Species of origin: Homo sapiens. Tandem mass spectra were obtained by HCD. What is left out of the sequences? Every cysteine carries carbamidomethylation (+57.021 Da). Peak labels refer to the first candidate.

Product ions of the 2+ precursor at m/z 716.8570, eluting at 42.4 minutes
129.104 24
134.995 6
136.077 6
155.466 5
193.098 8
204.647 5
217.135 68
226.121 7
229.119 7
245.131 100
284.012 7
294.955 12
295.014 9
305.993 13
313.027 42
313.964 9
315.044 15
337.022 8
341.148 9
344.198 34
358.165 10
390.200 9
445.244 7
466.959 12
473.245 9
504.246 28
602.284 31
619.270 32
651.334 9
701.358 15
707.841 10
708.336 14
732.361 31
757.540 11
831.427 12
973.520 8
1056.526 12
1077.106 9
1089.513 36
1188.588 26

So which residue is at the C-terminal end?
Asparagine, N.

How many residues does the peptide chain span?
12 residues long.

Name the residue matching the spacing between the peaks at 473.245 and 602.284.
Gap of 129.039 observed, consistent with residue mass 129.043 for glutamate (E).

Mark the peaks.
217.135 = a2 | 229.119 = internal VE | 245.131 = b2 | 344.198 = b3 | 358.165 = y6-NH3++ | 390.200 = y3 | 473.245 = b4 | 504.246 = y4 | 602.284 = b5 | 619.270 = y5 | 701.358 = b6 | 707.841 = precursor-H2O++ | 708.336 = precursor-NH3++ | 732.361 = y6 | 831.427 = y7 | 1089.513 = y9 | 1188.588 = y10

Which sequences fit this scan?
PFVEEVIDNKEN (prob. 0.99)